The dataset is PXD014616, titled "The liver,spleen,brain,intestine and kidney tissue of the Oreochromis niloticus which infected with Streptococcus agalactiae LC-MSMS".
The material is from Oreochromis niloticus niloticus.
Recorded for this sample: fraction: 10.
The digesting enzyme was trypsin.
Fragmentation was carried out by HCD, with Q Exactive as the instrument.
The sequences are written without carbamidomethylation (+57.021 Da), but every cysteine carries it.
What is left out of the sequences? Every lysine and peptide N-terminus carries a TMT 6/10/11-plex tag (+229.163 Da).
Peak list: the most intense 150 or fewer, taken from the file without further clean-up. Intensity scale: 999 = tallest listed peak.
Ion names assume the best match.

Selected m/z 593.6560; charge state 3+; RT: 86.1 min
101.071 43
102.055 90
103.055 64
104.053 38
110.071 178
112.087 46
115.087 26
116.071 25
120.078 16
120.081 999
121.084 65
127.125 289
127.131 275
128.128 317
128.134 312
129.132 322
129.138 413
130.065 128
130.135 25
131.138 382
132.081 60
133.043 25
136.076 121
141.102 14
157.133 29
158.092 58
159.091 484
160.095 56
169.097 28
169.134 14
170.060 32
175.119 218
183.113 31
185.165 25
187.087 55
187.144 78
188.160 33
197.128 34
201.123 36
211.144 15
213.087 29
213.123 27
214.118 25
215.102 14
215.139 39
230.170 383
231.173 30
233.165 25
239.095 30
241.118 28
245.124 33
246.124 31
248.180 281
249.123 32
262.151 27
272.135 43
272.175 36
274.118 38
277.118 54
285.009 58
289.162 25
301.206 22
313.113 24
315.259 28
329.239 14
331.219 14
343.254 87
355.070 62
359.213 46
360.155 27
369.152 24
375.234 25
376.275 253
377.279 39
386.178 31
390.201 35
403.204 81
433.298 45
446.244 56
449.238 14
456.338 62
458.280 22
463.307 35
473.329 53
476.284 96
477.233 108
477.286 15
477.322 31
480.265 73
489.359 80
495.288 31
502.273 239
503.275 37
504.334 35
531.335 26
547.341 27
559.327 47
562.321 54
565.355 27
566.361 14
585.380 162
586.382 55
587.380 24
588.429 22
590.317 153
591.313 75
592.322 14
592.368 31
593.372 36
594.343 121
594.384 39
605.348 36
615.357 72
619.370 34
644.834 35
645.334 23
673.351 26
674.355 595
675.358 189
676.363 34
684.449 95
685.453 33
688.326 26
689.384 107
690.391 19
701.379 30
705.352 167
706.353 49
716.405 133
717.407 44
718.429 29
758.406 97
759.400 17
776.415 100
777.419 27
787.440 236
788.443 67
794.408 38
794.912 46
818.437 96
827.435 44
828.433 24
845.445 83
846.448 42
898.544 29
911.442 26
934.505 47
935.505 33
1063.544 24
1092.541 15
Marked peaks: y1 +R 175.119 | y2 +N 289.162 | y3 +N 403.204 | y4 +V 502.273 | y5 +I 615.357 | y6 +T 716.405 | y7 +E 845.445 | b1 +E 359.213 | b2 +S 446.244 | b3 +L 559.327 | b4 +D 674.355 | b5 +I 787.440 | b6 +F 934.505 | b7 +E 1063.544 | y1-NH3 158.092 | y2-NH3 272.135 | y3-NH3 386.178 | y7-H2O 827.435 | a1 331.219 | a3 531.335 | internal IFE 390.201 | immonium E 102.055 | immonium R-NH3 112.087 | immonium F 120.081 | whole tag 230.170 | reporter 127.125 | reporter 127.131 | reporter 128.128 | reporter 128.134 | reporter 129.132 | reporter 129.138 | reporter 130.135 | reporter 131.138 | immonium F+i 121.084 | whole tag+i 231.173 | y4+i 503.275 | b4+i 675.358 | b4+2i 676.363 | y6+i 717.407 | b5+i 788.443 | y7-H2O+i 828.433 | y7+i 846.448 | b6+i 935.505
Best match: ESLDIFETIVNNR [0.99]
PTMs: only the fixed ones
Chemical formula: C75[13C]4H128N19[15N]O26
Theoretical neutral mass: 1777.9413 Da
Intensity explained: 53%
Backbone bonds with an ion: 12 of 12
Source protein: G protein subunit alpha 13 (GNA13, I3JMI6)
Position in protein: 303-315
Protein's organism: Oreochromis niloticus